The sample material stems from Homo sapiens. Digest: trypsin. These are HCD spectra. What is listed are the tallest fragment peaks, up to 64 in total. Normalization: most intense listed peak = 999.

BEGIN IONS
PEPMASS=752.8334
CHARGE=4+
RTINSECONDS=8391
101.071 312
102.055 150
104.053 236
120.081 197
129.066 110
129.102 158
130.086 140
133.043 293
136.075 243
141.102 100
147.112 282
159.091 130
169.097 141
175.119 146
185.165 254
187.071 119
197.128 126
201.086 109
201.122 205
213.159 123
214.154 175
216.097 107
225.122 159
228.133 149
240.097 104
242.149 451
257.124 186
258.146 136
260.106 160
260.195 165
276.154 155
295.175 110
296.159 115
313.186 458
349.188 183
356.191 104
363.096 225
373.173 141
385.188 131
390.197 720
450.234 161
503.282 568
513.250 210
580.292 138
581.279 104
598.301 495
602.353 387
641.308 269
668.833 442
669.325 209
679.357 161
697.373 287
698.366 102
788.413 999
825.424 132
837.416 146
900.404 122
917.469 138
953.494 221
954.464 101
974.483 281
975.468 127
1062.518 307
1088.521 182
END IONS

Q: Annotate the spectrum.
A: {"788.413": "y(7)+", "390.197": "y(3)+", "503.282": "y(4)+", "598.301": "b(6)+", "313.186": "b(3)+", "242.149": "b(2)+", "602.353": "y(5)+", "101.071": "a(1)+", "133.043": "imm. C(cam)", "697.373": "b(7)+", "147.112": "y(1)+", "974.483": "y(9)+", "641.308": "internal PGMVQQ", "185.165": "internal VI-CO", "104.053": "imm. M", "363.096": "internal C[+57.0215]SD", "953.494": "b(9)+", "513.250": "internal PGMVQ", "257.124": "internal QQ", "1088.521": "y(10)+", "214.154": "a(2)+", "450.234": "b(5)-NH3+", "679.357": "b(7)-H2O+", "260.106": "internal QM", "225.122": "b(2)-NH3+", "129.102": "y(1)-H2O+", "276.154": "y(2)+", "102.055": "imm. E", "228.133": "internal VQ", "373.173": "y(3)-NH3+", "169.097": "internal AP", "130.086": "y(1)-NH3+", "580.292": "b(6)-H2O+", "258.146": "y(2)-H2O+", "825.424": "b(8)+", "385.188": "internal PGMV", "213.159": "internal VI", "187.071": "internal GE", "296.159": "b(3)-NH3+", "295.175": "b(3)-H2O+", "216.097": "internal QS", "581.279": "b(6)-NH3+", "356.191": "internal VQQ", "141.102": "internal AP-CO"}

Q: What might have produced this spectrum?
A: {"QLAPGMVQQMQSVC[+57.0215]SDC[+57.0215]NGEGEVINEK": "99%"}

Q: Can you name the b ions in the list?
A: b2, b3, b6, b7, b8 and b9.